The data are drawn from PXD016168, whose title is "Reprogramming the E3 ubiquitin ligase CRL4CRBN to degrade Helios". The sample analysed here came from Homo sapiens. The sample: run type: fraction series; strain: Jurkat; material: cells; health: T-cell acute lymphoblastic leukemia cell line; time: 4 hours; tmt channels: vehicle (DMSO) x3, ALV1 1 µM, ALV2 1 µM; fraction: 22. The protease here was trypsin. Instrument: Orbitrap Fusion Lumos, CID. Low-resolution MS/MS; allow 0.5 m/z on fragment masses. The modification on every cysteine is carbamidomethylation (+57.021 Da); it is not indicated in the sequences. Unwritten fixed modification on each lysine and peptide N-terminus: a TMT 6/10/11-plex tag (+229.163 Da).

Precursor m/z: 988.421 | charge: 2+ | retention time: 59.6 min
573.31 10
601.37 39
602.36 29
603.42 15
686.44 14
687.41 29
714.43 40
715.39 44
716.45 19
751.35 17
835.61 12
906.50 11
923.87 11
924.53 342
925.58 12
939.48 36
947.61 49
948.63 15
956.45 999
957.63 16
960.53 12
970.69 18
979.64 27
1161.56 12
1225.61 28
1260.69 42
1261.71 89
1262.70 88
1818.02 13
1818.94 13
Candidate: M[+15.9949]GGMEGPFGGGM[+15.9949]ENMGR
Estimated confidence: 0.20
Competing matches: M[+15.9949]GGMEGPFGGGMENM[+15.9949]GR (0.15); MGGM[+15.9949]EGPFGGGM[+15.9949]ENMGR (0.15); MGGM[+15.9949]EGPFGGGMENM[+15.9949]GR (0.10)
Neutral mass: 1974.827 Da
Marked peaks for the first candidate:
* 924.53 = y9
* 1225.61 = y12
* 979.64 = precursor-H2O^2+
* 925.58 = y9 isotope